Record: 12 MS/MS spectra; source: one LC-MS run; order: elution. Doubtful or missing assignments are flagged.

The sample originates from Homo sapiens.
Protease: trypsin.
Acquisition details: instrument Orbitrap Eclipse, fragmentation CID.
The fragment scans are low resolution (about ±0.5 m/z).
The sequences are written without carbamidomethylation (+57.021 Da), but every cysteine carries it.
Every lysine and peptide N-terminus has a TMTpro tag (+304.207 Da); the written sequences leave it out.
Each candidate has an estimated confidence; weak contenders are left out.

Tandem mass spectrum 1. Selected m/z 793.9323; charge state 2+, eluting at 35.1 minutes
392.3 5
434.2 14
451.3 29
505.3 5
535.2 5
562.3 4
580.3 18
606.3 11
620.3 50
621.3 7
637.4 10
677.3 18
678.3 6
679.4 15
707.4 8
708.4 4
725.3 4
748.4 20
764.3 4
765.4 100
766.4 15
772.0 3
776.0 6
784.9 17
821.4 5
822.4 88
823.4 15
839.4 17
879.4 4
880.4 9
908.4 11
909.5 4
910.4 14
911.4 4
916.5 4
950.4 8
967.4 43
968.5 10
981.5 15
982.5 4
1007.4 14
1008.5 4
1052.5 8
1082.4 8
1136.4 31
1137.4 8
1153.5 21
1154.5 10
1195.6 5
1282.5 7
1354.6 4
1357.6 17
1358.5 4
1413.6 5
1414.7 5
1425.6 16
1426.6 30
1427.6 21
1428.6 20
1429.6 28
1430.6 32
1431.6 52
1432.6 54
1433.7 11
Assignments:
  451.3 y1 +K
  580.3 y2 +E
  637.4 y3 +G
  708.4 y4 +A
  765.4 y5 +G
  880.4 y6 +N[Deamidated]
  967.4 y7 +S
  1082.4 y8 +D
  1195.6 y9 +L
  392.3 b1 +S
  505.3 b2 +L
  620.3 b3 +D
  707.4 b4 +S
  822.4 b5 +N[Deamidated]
  879.4 b6 +G
  950.4 b7 +A
  1007.4 b8 +G
  1136.4 b9 +E
  434.2 y1-NH3
  562.3 y2-H2O
  748.4 y5-NH3
  679.4 a4
  784.9 parent-H2O++
  621.3 b3 iso1
  766.4 y5 iso1
  823.4 b5 iso1
  968.5 y7 iso1
  1008.5 b8 iso1
  1137.4 b9 iso1
Likeliest peptide: SLDSN[Deamidated]GAGEK (prob. 0.98)
Precursor error: +3.5 ppm; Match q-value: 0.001; Observed mass: 1585.850 Da

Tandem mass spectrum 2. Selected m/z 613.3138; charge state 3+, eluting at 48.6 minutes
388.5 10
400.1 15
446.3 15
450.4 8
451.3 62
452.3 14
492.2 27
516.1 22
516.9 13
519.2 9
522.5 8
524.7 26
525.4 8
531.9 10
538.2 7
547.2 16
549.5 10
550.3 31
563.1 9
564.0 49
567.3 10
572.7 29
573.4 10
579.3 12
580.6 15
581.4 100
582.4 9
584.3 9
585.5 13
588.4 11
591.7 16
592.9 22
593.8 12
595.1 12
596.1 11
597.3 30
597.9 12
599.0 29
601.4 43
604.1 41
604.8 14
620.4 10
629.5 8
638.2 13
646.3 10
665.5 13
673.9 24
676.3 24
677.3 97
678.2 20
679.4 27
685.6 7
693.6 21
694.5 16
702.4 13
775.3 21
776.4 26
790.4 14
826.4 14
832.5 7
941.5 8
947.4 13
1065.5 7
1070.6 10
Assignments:
  492.2 y4
  563.1 y5 +A
  620.4 y6 +G
  677.3 y7 +G
  790.4 y8 +L
  947.4 y9 +R[Deamidated]
  531.9 y10++ +D
  776.4 b5
  524.7 b7++ +DR[Deamidated]
  581.4 b8++ +L
  673.9 b11++ +GGA
  702.4 b12++ +G
  832.5 b14++ +ME
  685.6 y14-NH3++
  629.5 b10-H2O++
  588.4 y11++ or b3-H2O
  678.2 y7 iso1
Likeliest peptide: M[Oxidation]GPGIDR[Deamidated]LGGAGMER (prob. 0.75); or MGP[Oxidation]GIDR[Deamidated]LGGAGMER (prob. 0.15)
Observed mass: 1836.920 Da

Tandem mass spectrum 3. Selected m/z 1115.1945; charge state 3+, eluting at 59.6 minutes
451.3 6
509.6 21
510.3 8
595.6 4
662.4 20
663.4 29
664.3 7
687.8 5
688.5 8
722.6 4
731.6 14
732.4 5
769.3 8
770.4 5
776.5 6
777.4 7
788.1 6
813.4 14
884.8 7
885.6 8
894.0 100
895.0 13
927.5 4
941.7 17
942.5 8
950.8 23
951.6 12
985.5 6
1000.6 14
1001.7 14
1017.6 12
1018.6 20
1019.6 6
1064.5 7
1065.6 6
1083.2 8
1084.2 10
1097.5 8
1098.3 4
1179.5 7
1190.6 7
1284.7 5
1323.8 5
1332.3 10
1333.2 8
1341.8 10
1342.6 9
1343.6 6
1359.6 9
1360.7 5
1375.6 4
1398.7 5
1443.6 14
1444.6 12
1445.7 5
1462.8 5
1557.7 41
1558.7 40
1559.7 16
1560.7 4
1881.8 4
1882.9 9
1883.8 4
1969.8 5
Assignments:
  451.3 y1 +K
  663.4 y3 +PN[Deamidated]
  1018.6 y7
  1190.6 y9 +GD
  1375.6 y11 +GQ
  688.5 y11++
  1462.8 y12 +S
  894.0 y15++ +PNL
  950.8 y16++ +N
  1083.2 y18++ +YT
  1341.8 y22++
  662.4 b3 +NDQ
  1064.5 b6 +DTW
  1179.5 b7 +D
  1443.6 b9 +YT
  1557.7 b10 +N
  1881.8 b13 +PNL
  941.7 b13++
  1000.6 y7-H2O
  664.3 y3 iso1
  1019.6 y7 iso1
  1444.6 b9 iso1
  1558.7 b10 iso1
Likeliest peptide: NDQDTWDYTNPNLSGQGDPGSNPN[Deamidated]K (prob. 0.70); or NDQDTWDYTNPNLSGQGDPGSN[Deamidated]PNK (prob. 0.10)
Observed mass: 3342.562 Da

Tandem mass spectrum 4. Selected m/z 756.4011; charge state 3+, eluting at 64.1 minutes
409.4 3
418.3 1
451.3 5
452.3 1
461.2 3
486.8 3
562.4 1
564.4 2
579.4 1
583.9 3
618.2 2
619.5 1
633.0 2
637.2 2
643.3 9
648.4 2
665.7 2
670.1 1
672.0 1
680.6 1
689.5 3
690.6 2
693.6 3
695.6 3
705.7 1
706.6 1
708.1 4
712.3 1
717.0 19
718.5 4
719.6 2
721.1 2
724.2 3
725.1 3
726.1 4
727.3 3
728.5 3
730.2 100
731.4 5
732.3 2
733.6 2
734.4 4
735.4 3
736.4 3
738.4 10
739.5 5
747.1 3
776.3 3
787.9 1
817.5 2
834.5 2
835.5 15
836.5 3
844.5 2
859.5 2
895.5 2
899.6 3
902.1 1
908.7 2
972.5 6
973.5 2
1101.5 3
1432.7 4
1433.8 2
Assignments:
  972.5 y8
  486.8 y8++
  1101.5 y9 +E
  1432.7 y12 +PAY
  717.0 y12++
  736.4 b5
  835.5 b6 +V
  583.9 b9++ +PAY
  648.4 b10++ +E
  718.5 b5-H2O
  817.5 b6-H2O
  719.6 b5-H2O iso1
  836.5 b6 iso1
  973.5 y8 iso1
  1433.8 y12 iso1
Likeliest peptide: TAATSVPAYEPLDSLDR[Deamidated]R (prob. 0.30)
Observed mass: 2266.181 Da

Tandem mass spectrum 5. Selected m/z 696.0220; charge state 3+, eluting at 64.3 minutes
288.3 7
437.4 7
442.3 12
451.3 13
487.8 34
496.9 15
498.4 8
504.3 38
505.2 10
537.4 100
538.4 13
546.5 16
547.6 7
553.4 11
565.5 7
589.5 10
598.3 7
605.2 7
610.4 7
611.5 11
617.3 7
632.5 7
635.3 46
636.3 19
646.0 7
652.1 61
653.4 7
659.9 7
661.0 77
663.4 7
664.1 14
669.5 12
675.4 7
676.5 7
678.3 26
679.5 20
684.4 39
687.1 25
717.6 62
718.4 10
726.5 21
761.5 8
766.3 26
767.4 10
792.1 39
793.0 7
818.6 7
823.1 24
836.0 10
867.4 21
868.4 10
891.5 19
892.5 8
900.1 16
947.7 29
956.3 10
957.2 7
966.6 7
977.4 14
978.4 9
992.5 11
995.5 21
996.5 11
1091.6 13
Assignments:
  288.3 y2 +LR
  504.3 y4 +N[Deamidated]T
  635.3 y5 +M
  766.3 y6 +M
  867.4 y7 +T
  995.5 y8 +Q
  498.4 y8++
  598.3 y10++ +TV
  891.5 b5
  992.5 b6 +T
  1091.6 b7 +V
  546.5 b7++
  610.4 b8++ +Q
  661.0 b9++ +T
  726.5 b10++ +M
  792.1 b11++ +M
  900.1 b13++ +N[Deamidated]T
  956.3 b14++ +L
  617.3 y5-H2O
  977.4 y8-H2O
  646.0 y11-H2O++
  537.4 b7-H2O++
  652.1 b9-H2O++
  717.6 b10-H2O++
  947.7 b14-H2O++
  663.4 a3
  505.2 y4 iso1
  636.3 y5 iso1
  767.4 y6 iso1
  868.4 y7 iso1
  892.5 b5 iso1
  978.4 y8-H2O iso1
  996.5 y8 iso1
Likeliest peptide: QEESITVQTMMN[Deamidated]TLR (prob. 0.90)
Precursor error: +1.7 ppm; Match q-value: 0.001; Observed mass: 2085.044 Da

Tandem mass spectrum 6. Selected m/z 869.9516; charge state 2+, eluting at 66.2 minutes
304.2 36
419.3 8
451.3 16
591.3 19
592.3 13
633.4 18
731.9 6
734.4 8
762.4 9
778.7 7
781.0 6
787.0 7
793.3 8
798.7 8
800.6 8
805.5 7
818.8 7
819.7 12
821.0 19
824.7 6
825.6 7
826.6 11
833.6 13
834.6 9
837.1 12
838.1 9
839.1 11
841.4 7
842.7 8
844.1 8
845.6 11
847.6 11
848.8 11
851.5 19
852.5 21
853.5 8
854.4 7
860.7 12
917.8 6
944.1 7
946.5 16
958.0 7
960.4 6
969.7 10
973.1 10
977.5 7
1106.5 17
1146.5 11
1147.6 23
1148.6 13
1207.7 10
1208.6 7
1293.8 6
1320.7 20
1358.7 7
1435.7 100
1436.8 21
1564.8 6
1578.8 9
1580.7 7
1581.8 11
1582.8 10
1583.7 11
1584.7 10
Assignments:
  304.2 y2 +ER
  793.3 y6
  977.5 y8 +AI
  1106.5 y9 +E
  633.4 b3 +NVD
  762.4 b4 +E
  833.6 b5 +A
  946.5 b6 +I
  1207.7 b8 +NF
  1435.7 b10 +IN[Deamidated]
  1564.8 b11 +E
  960.4 y8-NH3
  734.4 a4
  805.5 a5
  419.3 b1 or y3
  1320.7 b9 or y11
  834.6 b5 iso1
  1208.6 b8 iso1
  1436.8 b10 iso1
Likeliest peptide: NVDEAINFIN[Deamidated]ER (prob. 0.98)
Precursor error: +1.6 ppm; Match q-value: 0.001; Observed mass: 1737.889 Da

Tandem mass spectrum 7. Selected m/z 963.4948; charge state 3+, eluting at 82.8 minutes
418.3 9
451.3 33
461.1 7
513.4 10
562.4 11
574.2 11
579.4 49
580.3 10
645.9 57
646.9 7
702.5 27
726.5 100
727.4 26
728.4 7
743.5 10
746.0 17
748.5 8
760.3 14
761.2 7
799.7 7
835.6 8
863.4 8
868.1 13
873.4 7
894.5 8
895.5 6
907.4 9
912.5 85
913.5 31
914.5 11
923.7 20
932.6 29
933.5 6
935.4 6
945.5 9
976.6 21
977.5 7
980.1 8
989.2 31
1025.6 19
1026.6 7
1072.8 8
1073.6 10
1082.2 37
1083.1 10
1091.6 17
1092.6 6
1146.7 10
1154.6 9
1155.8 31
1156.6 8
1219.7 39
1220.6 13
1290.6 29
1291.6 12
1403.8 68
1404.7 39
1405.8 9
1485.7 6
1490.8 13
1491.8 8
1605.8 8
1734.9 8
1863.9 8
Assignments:
  451.3 y1 +K
  579.4 y2 +Q
  726.5 y3 +F
  912.5 y5 +N[Deamidated]A
  1025.6 y6 +L
  513.4 y6++
  1154.6 y7 +E
  1485.7 y10 +SDE
  743.5 y10++
  799.7 y11++ +L
  835.6 y12++ +A
  418.3 b1 +L
  748.5 b4 +SDQ
  863.4 b5 +D
  976.6 b6 +L
  1091.6 b7 +D
  1290.6 b9 +QA
  645.9 b9++
  1403.8 b10 +L
  702.5 b10++
  1490.8 b11 +S
  746.0 b11++
  1605.8 b12 +D
  1734.9 b13 +E
  868.1 b13++
  1863.9 b14 +E
  932.6 b14++
  989.2 b15++ +L
  1082.2 b17++ +N[Deamidated]A
  1155.8 b18++ +F
  562.4 y2-NH3
  894.5 y5-H2O
  1073.6 b7-H2O
  923.7 b14-H2O++
  980.1 b15-H2O++
  1146.7 b18-H2O++
  1219.7 b19++ or b8
  580.3 y2 iso1
  727.4 y3 iso1
  913.5 y5 iso1
  977.5 b6 iso1
  1026.6 y6 iso1
  1092.6 b7 iso1
  1291.6 b9 iso1
  1404.7 b10 iso1
  1491.8 b11 iso1
Likeliest peptide: LSDQDLDQALSDEELN[Deamidated]AFQK (prob. 0.95)
Precursor error: +1.4 ppm; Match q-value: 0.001; Observed mass: 2887.463 Da

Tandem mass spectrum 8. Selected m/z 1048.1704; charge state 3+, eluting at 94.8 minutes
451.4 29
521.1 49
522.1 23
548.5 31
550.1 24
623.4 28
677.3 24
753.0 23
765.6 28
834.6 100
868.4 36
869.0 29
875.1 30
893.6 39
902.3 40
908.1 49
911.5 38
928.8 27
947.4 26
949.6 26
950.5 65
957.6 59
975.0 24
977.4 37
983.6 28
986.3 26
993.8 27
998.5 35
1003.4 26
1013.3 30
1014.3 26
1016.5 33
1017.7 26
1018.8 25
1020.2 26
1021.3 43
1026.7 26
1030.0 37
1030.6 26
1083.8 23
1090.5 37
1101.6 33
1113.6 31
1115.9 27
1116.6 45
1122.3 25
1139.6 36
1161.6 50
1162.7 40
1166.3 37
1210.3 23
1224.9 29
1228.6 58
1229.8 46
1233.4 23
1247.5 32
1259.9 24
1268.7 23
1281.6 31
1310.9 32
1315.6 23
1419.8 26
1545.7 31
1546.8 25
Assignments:
  677.3 y5
  893.6 y7 +SE
  950.5 y8 +G
  1113.6 y9 +Y
  1228.6 y10 +D
  947.4 y15++
  1026.7 y17++ +AS
  977.4 b6
  1090.5 b7 +L
  1161.6 b8 +A
  753.0 b11++ +SQQ
  834.6 b12++ +Y
  908.1 b13++ +F
  957.6 b14++ +V
  1233.4 b19++
  1419.8 b22++ +M[Oxidation]IL
  1162.7 b8 iso1
  1229.8 y10 iso1
Likeliest peptide: EDDLAELASQQYFVDYGSEM[Oxidation]ILER at M+1 (prob. 0.90)
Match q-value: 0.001; Observed mass: 3141.489 Da (M+1 peak)

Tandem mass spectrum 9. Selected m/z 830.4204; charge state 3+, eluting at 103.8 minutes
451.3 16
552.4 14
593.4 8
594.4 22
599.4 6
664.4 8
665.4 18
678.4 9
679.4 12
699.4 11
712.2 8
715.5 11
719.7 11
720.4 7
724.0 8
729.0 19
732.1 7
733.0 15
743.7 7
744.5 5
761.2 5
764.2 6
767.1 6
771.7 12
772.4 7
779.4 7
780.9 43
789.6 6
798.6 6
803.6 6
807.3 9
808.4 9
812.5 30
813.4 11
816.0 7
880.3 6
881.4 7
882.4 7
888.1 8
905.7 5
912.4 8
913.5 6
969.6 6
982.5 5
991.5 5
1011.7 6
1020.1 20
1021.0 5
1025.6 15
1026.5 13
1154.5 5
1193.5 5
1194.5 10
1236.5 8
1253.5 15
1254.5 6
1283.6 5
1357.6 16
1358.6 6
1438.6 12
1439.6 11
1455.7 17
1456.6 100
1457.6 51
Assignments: none made
Likeliest peptide: none found
Observed mass: 2488.239 Da

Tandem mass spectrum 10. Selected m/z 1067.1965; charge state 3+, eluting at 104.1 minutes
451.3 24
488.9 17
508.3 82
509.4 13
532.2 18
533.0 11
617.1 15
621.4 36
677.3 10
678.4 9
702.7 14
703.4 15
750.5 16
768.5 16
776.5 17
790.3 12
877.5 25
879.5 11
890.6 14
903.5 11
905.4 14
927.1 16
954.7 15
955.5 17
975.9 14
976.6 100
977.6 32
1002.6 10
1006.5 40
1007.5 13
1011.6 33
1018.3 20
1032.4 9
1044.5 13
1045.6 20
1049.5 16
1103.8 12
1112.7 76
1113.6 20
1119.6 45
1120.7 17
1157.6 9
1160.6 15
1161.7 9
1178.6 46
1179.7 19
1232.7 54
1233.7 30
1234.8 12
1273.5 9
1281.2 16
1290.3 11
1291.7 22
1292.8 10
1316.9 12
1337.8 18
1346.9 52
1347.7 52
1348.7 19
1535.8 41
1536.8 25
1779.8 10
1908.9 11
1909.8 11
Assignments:
  451.3 y1 +K
  508.3 y2 +G
  621.4 y3 +L
  750.5 y4 +E
  879.5 y5 +E
  976.6 y6 +P
  488.9 y6++
  1178.6 y8 +DS
  1291.7 y9 +L
  927.1 y14++
  776.5 b4
  877.5 b5 +T
  1006.5 b6 +E
  1119.6 b7 +L
  1232.7 b8 +L
  617.1 b8++
  1535.8 b11 +N[Deamidated]GM
  768.5 b11++
  1779.8 b13 +DE
  890.6 b13++
  1908.9 b14 +E
  1011.6 b15++ +L
  1112.7 b17++ +DS
  1290.3 b20++ +PEE
  1346.9 b21++ +L
  1045.6 y7-H2O
  1160.6 y8-H2O
  1002.6 b15-H2O++
  1281.2 b20-H2O++
  1337.8 b21-H2O++
  509.4 y2 iso1
  977.6 y6 iso1
  1007.5 b6 iso1
  1120.7 b7 iso1
  1161.7 y8-H2O iso1
  1179.7 y8 iso1
  1233.7 b8 iso1
  1292.8 y9 iso1
  1536.8 b11 iso1
  1909.8 b14 iso1
Likeliest peptide: NEDLTELLN[Deamidated]GMDEELDSPEELGK (prob. 0.90)
Precursor error: +1.7 ppm; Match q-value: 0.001; Observed mass: 3198.568 Da

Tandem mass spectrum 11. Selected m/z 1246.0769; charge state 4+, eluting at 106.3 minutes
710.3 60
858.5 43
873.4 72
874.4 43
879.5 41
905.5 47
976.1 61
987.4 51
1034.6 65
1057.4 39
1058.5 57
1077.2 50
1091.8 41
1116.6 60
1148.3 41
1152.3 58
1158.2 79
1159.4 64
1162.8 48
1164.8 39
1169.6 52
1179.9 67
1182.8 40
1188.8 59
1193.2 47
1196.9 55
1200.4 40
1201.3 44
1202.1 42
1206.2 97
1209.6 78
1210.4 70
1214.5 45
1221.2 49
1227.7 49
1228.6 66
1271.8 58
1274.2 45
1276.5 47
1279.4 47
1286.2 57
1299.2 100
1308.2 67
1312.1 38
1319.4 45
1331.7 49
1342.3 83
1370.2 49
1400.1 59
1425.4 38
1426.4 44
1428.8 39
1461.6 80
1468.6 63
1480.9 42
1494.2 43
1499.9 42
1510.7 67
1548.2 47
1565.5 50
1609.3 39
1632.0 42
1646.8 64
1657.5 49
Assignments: none made
Likeliest peptide: unassigned
Observed mass: 4980.278 Da

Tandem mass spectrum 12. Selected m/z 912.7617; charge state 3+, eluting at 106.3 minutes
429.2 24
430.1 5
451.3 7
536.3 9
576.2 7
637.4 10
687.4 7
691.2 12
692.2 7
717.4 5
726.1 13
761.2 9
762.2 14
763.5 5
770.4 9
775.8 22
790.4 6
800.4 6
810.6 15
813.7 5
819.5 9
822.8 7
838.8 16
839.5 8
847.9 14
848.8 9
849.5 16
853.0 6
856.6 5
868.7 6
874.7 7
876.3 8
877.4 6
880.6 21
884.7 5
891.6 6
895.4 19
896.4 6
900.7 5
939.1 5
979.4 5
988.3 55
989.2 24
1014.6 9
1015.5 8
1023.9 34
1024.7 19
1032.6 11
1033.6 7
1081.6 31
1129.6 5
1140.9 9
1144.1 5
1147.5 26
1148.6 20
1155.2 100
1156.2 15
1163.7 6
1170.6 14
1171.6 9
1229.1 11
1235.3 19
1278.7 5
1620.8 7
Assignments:
  429.2 y3 +CSY
  576.2 y4 +F
  691.2 y5 +D
  762.2 y6 +A
  790.4 b4
  1032.6 b6 +EL
  1147.5 b7 +D
  761.2 b10++ +PEF
  810.6 b11++ +V
  874.7 b12++ +Q
  988.3 b14++ +QV
  1023.9 b15++ +A
  1129.6 b7-H2O
  1014.6 b15-H2O++ or b6-H2O
  430.1 y3 iso1
  692.2 y5 iso1
  1033.6 b6 iso1
  1148.6 b7 iso1
Likeliest peptide: LQDEELDPEFVQQVADFCSY (prob. 0.90)
Precursor error: +1.3 ppm; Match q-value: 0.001; Observed mass: 2735.263 Da; Termini: one end was not made by the enzyme